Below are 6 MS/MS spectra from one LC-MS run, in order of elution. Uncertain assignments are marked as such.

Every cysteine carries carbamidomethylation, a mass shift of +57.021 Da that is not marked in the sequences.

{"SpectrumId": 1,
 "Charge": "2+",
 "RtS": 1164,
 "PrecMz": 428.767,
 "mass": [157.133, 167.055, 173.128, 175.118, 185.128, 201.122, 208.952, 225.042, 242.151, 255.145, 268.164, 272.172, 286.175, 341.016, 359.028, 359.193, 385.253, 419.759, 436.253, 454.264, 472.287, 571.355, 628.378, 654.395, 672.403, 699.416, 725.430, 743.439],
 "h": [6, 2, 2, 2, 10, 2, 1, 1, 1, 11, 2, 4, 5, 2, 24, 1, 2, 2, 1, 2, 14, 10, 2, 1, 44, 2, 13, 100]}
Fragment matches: 157.133 a2; 175.118 y1; 185.128 b2; 242.151 b3; 419.759 precursor-18^2; 654.395 y6-18; 672.403 y6; 725.430 y7-18; 743.439 y7
Candidate: IAGLDVLR
Certainty: more likely than not
Close rivals: n/a

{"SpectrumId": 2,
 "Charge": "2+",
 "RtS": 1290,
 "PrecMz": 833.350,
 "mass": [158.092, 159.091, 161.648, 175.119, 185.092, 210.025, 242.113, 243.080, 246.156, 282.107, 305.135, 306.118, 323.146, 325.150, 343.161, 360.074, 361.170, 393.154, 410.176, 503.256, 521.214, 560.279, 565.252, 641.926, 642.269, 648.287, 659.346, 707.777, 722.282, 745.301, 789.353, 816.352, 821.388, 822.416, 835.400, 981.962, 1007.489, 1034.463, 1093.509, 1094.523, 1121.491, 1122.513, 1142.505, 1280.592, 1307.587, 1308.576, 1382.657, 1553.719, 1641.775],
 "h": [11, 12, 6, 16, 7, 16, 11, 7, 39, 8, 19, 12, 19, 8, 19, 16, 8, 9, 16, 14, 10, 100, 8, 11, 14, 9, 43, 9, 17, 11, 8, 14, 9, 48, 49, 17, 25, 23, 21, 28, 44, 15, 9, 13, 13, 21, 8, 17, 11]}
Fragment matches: nothing assigned
Candidate: not identified

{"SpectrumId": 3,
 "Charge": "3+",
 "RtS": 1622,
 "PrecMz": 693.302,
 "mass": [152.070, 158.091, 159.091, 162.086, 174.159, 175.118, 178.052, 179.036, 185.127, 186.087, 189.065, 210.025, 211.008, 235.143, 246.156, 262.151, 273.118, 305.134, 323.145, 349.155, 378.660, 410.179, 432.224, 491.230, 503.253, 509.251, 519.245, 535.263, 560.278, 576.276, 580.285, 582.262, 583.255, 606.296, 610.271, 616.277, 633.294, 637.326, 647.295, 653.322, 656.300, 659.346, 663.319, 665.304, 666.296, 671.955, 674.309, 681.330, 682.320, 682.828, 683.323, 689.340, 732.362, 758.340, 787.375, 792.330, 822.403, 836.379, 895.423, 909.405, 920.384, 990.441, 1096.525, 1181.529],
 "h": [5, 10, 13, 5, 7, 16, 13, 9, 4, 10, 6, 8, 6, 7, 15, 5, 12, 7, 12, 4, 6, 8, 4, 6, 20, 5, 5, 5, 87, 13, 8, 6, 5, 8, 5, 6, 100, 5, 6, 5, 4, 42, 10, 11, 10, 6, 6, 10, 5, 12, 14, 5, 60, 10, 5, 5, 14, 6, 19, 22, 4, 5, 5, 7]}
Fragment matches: nothing assigned
Candidate: unassigned

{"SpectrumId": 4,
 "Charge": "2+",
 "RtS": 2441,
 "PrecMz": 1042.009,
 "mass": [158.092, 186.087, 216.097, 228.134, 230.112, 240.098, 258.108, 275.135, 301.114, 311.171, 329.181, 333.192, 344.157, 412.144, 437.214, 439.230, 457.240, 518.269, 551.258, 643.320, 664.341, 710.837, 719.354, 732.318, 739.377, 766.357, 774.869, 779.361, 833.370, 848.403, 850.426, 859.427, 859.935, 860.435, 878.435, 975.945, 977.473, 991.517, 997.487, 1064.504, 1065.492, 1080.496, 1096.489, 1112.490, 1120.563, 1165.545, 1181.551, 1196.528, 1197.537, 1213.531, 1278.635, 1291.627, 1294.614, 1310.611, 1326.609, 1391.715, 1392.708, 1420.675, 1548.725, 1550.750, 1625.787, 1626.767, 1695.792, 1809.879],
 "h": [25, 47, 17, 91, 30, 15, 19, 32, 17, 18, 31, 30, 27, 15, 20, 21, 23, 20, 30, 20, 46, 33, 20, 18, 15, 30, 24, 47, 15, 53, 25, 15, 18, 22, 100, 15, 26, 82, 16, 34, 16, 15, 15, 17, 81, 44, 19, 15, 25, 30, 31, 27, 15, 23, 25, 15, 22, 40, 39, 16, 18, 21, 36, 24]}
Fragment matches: nothing assigned
Candidate: not identified

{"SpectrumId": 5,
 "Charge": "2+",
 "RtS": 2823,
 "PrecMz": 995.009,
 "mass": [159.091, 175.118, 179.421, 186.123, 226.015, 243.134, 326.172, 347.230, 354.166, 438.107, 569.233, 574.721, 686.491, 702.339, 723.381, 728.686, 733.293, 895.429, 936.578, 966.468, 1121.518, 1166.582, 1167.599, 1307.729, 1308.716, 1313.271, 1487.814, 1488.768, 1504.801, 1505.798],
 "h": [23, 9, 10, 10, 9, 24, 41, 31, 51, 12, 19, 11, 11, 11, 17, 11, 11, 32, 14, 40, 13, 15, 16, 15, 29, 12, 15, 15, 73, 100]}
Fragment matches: nothing assigned
Candidate: unassigned

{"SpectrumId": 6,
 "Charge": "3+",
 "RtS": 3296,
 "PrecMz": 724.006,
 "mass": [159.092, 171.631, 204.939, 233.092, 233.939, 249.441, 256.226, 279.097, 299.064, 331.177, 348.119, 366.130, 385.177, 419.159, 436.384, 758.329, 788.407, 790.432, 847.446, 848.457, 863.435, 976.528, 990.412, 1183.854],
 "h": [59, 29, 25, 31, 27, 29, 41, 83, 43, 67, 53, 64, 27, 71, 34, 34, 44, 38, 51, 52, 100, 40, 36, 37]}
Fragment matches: nothing assigned
Candidate: unidentified

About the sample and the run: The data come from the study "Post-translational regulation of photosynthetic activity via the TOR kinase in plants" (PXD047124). Species: Nicotiana benthamiana. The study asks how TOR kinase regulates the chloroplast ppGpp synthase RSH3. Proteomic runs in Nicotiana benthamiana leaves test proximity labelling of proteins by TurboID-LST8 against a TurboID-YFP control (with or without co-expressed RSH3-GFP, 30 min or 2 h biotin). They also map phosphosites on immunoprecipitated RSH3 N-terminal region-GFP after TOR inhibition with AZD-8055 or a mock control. Sample details: material: leaf; treatment: biotin labelling; time: 2 h; extract: streptavidin enrichment of biotinylated proteins. Peptides were produced with trypsin as the protease. MS2 spectra: HCD, acquired on Q Exactive.